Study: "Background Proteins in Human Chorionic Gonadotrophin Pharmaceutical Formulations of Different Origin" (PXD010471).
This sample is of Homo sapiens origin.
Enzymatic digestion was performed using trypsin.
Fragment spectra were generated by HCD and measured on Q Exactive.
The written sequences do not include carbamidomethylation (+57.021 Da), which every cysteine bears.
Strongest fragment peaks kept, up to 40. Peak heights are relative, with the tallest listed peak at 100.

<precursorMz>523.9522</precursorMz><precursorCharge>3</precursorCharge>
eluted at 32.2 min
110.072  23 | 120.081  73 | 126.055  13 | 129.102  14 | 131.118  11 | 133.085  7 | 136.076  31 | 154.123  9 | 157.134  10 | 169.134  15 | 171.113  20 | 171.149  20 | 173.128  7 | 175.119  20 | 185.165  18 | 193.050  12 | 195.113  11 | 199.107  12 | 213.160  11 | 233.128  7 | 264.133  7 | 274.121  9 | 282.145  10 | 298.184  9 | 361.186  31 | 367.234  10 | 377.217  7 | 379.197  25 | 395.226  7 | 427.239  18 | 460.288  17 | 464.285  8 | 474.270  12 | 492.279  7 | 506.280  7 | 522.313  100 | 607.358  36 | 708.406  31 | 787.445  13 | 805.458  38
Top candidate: ICPPPSIPTFATLR, probability 90%
PTMs: only the fixed ones | Error: -2.4 ppm | Share of listed intensity explained: 39% | From protein: Beta-2-glycoprotein 1 (APOH, P02749) | Observed mass: 1568.835 Da | Peptide ends: one end was not made by the enzyme | Residues the ladder does not order: I1-C2, P3-I7, A11-L13
Peak identities: 120.081: Imm-F, 175.119: y1, 264.133: internal PPS-H2O, 274.121: b2, 282.145: internal PPS, 379.197: internal PPPS, 395.226: internal PPSI, 460.288: y4, 492.279: internal PPPSI, 607.358: y5, 708.406: y6, 787.445: y7-H2O, 805.458: y7